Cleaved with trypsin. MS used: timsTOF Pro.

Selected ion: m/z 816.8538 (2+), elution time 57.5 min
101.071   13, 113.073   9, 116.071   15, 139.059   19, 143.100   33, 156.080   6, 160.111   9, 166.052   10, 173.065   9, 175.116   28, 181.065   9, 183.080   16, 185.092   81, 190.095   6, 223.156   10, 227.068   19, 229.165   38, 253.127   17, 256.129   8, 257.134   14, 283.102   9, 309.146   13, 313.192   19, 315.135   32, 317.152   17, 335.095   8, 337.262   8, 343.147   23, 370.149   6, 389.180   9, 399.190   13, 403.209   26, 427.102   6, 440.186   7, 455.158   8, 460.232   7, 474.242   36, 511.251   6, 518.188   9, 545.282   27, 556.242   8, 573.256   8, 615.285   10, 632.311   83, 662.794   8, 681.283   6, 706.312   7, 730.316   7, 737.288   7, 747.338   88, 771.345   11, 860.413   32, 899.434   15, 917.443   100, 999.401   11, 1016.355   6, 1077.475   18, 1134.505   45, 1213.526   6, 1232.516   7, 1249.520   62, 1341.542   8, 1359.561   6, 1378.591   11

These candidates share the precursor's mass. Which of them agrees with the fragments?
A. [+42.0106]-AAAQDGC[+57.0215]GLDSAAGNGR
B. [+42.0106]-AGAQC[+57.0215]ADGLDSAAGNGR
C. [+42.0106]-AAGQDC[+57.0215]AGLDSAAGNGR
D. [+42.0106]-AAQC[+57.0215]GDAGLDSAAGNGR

The answer is A. Per candidate, the matched b and y ions number 13 for A, 8 for B, 9 for C and 9 for D.

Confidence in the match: very high, 99%
Ion assignments: 175.116 -> y1 | 403.209 -> y4 | 474.242 -> y5 | 545.282 -> y6 | 632.311 -> y7 | 747.338 -> y8 | 917.443 -> y10 | 1077.475 -> y11 | 1134.505 -> y12 | 1249.520 -> y13 | 185.092 -> b2 | 256.129 -> b3 | 556.242 -> b6 | 615.285 -> y7-NH3 | 730.316 -> y8-NH3 | 899.434 -> y10-H2O | 1359.561 -> y14-H2O | 101.071 -> immonium Q